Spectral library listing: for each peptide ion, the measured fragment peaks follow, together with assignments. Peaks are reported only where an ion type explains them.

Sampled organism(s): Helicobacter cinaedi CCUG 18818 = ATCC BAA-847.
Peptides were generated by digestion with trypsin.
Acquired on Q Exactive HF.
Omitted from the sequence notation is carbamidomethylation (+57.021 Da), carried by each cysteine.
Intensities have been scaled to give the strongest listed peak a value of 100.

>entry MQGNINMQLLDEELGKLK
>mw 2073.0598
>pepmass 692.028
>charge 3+
| idx | Product m/z | norm. int. | annotation |
| ---: | ---: | ---: | ---: |
| 1 | 101.071 | 20 | Imm-Q |
| 2 | 104.053 | 100 | Imm-M |
| 3 | 129.102 | 40 | y(1)-18 |
| 4 | 130.087 | 13 | y(1)-17 |
| 5 | 147.113 | 25 | y(1) |
| 6 | 243.080 | 21 | b(2)-17 |
| 7 | 260.106 | 52 | b(2) |
| 8 | 260.197 | 23 | y(2) |
| 9 | 285.157 | 11 | int GNI |
| 10 | 299.208 | 11 | int LGK |
| 11 | 342.204 | 23 | int LLD |
| 12 | 445.314 | 39 | y(4) |
| 13 | 544.252 | 13 | b(5) |
| 14 | 558.395 | 27 | y(5) |
| 15 | 641.271 | 30 | b(6)-17 |
| 16 | 658.299 | 28 | b(6) |
| 17 | 687.447 | 16 | y(6) |
| 18 | 816.483 | 35 | y(7) |
| 19 | 931.509 | 87 | y(8) |
| 20 | 1044.593 | 66 | y(9) |
| 21 | 1157.680 | 50 | y(10) |
| 22 | 1268.699 | 14 | y(11)-17 |
| 23 | 1285.728 | 20 | y(11) |
| 24 | 1416.773 | 15 | y(12) |
$$$$
Conf.: 99%

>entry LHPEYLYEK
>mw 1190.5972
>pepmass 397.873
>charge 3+
| idx | Product m/z | norm. int. | annotation |
| ---: | ---: | ---: | ---: |
| 1 | 110.072 | 21 | Imm-H |
| 2 | 129.102 | 40 | y(1)-18 |
| 3 | 130.086 | 26 | y(1)-17 |
| 4 | 136.076 | 100 | Imm-Y |
| 5 | 147.113 | 40 | y(1) |
| 6 | 199.108 | 10 | int PE-28 |
| 7 | 220.113 | 3 | y(3)^2 |
| 8 | 223.155 | 9 | a(2) |
| 9 | 227.102 | 29 | int PE |
| 10 | 235.119 | 8 | int HP |
| 11 | 249.160 | 9 | int YL-28 |
| 12 | 251.150 | 73 | b(2) |
| 13 | 258.145 | 33 | y(2)-18 |
| 14 | 265.118 | 23 | int EY-28 |
| 15 | 276.155 | 20 | y(2) |
| 16 | 277.155 | 10 | int YL |
| 17 | 293.113 | 12 | int EY |
| 18 | 372.155 | 9 | int PEY-18 |
| 19 | 390.166 | 29 | int PEY |
| 20 | 439.219 | 54 | y(3) |
| 21 | 477.247 | 21 | b(4) |
| 22 | 503.252 | 3 | int PEYL |
| 23 | 552.302 | 13 | y(4) |
| 24 | 612.310 | 11 | a(5) |
| 25 | 640.309 | 17 | b(5) |
$$$$
Conf.: 99%

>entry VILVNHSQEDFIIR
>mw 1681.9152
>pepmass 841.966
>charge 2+
| idx | Product m/z | norm. int. | annotation |
| ---: | ---: | ---: | ---: |
| 1 | 110.072 | 13 | Imm-H |
| 2 | 120.081 | 4 | Imm-F |
| 3 | 175.119 | 24 | y(1) |
| 4 | 185.165 | 63 | a(2) |
| 5 | 213.160 | 100 | b(2) |
| 6 | 224.114 | 5 | int NH-28 |
| 7 | 227.176 | 6 | int IL |
| 8 | 252.109 | 12 | int NH |
| 9 | 271.176 | 4 | y(2)-17 |
| 10 | 288.204 | 7 | y(2) |
| 11 | 326.244 | 57 | b(3) |
| 12 | 327.203 | 5 | int LVN |
| 13 | 351.177 | 5 | int VNH |
| 14 | 397.316 | 4 | a(4) |
| 15 | 401.286 | 4 | y(3) |
| 16 | 425.312 | 5 | b(4) |
| 17 | 548.356 | 47 | y(4) |
| 18 | 563.783 | 12 | y(9)-18^2 |
| 19 | 572.791 | 25 | y(9)^2 |
| 20 | 621.302 | 12 | y(10)-17^2 |
| 21 | 629.813 | 19 | y(10)^2 |
| 22 | 648.424 | 6 | a(6) |
| 23 | 663.386 | 16 | y(5) |
| 24 | 670.833 | 9 | y(11)-17^2 |
| 25 | 676.421 | 7 | b(6) |
| 26 | 679.350 | 12 | y(11)^2 |
| 27 | 726.888 | 7 | y(12)-18^2 |
| 28 | 727.376 | 15 | y(12)-17^2 |
| 29 | 735.889 | 29 | y(12)^2 |
| 30 | 763.443 | 4 | b(7) |
| 31 | 792.427 | 18 | y(6) |
| 32 | 832.960 | 5 | precursor-18^2 |
| 33 | 833.453 | 21 | precursor-17^2 |
| 34 | 920.485 | 28 | y(7) |
| 35 | 989.500 | 5 | y(8)-18 |
| 36 | 1007.515 | 85 | y(8) |
| 37 | 1135.570 | 8 | b(10) |
| 38 | 1144.574 | 54 | y(9) |
| 39 | 1241.593 | 13 | y(10)-17 |
| 40 | 1258.619 | 75 | y(10) |
| 41 | 1340.665 | 6 | y(11)-17 |
| 42 | 1357.683 | 29 | y(11) |
| 43 | 1453.733 | 5 | y(12)-17 |
| 44 | 1470.773 | 21 | y(12) |
$$$$
Conf.: 99%

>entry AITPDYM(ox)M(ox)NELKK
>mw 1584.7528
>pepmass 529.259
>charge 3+
| idx | Product m/z | norm. int. | annotation |
| ---: | ---: | ---: | ---: |
| 1 | 102.055 | 5 | Imm-E |
| 2 | 129.102 | 100 | y(1)-18 |
| 3 | 130.087 | 25 | y(1)-17 |
| 4 | 136.076 | 14 | Imm-Y |
| 5 | 147.113 | 33 | y(1) |
| 6 | 157.134 | 72 | a(2) |
| 7 | 185.128 | 27 | b(2) |
| 8 | 275.208 | 9 | y(2) |
| 9 | 388.292 | 5 | y(3) |
| 10 | 477.198 | 7 | int TPDY |
| 11 | 618.801 | 19 | y(10)-64^2 |
| 12 | 631.378 | 6 | y(5) |
| 13 | 650.798 | 15 | y(10)^2 |
| 14 | 669.328 | 11 | y(11)-64^2 |
| 15 | 701.325 | 10 | y(11)^2 |
| 16 | 1139.534 | 6 | y(9)-64 |
$$$$
Conf.: 99%